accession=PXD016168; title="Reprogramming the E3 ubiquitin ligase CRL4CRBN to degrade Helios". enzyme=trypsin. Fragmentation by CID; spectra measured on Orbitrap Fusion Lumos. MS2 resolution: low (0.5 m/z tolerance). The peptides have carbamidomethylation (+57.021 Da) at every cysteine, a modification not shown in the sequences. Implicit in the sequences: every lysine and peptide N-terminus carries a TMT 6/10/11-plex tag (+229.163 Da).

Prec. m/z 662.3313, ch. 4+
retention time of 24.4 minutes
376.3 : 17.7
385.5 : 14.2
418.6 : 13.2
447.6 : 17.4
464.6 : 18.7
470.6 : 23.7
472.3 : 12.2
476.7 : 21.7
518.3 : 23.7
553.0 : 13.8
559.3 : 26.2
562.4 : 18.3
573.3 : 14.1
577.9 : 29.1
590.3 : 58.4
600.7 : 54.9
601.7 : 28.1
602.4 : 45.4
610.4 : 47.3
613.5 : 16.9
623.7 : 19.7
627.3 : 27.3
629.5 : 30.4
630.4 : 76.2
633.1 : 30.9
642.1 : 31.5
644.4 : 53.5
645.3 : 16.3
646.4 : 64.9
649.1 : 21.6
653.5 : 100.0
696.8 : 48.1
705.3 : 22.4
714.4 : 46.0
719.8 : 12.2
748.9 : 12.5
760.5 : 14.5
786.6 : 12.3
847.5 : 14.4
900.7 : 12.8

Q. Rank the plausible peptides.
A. GKPM(+15.99)EHVSSPCDSNSSSLPR
Estimated probability: 0.99

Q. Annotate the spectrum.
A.
y4	472.3
y5	559.3
b6^2	577.9
b12^3	600.7
y11^2	610.4
b7^2 or b2-NH3	627.3
b2	644.4
b2 isotope	645.3
y6	646.4
b9^2	714.4
y7	760.5
y8	847.5
b12^2	900.7

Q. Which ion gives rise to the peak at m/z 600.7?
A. The ion at m/z 600.7 is b12^3, corresponding to the first 12 residues (GKPMEHVSSPCD), charge 3+.

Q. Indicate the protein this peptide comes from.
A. PWWP domain-containing DNA repair factor 3A (PWWP3A, Q2TAK8), residues 121 to 140.

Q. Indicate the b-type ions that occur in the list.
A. b2, b6, b9 and b12.

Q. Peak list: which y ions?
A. y4, y5, y6, y7, y8 and y11.